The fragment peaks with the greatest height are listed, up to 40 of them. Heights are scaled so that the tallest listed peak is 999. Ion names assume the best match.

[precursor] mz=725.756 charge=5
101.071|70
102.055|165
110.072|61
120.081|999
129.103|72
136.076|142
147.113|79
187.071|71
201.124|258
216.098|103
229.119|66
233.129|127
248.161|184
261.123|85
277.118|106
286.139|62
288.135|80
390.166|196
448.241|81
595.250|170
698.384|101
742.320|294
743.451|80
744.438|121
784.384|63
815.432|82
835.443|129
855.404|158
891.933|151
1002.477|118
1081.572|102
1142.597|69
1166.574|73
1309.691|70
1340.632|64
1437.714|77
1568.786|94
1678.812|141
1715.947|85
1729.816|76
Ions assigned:
120.08	imm F
201.12	int. LS
390.17	int. EPY
248.16	y2
102.06	a1
891.93	y15^2
136.08	imm Y
1678.81	y14-17
835.44	y7
233.13	int. PY-28
277.12	int. FE
216.10	int. SQ
1081.57	y9
698.38	y6
261.12	int. PY
448.24	y4
147.11	y1
1437.71	b13
1729.82	b15
129.10	y1-18
187.07	b2
101.07	imm Q
1309.69	y11
229.12	int. LD
110.07	imm H
Proposed peptides:
  EGFETGLNIHLEPYELSQEELDFVHHLAETK, probability 90%
Theoretical neutral mass: 3623.7420 Da; Share of listed intensity explained: 70%; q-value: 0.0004; Source protein: Octanoyltransferase LipM (lipM, P54511); Location: 238-268; Protein's organism: Bacillus subtilis; Order taken from the database: E1-G2, F3-P13, Y14-E15, S17-E20, L21-D22, F23-V24, H26-L27, A28-E29

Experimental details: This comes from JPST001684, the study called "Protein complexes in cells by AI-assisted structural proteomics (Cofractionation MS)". The sample derives from Bacillus subtilis subsp. subtilis str. 168. Sample details: strain: 168. Enzymatic digestion was performed using trypsin. Instrument used: Q Exactive.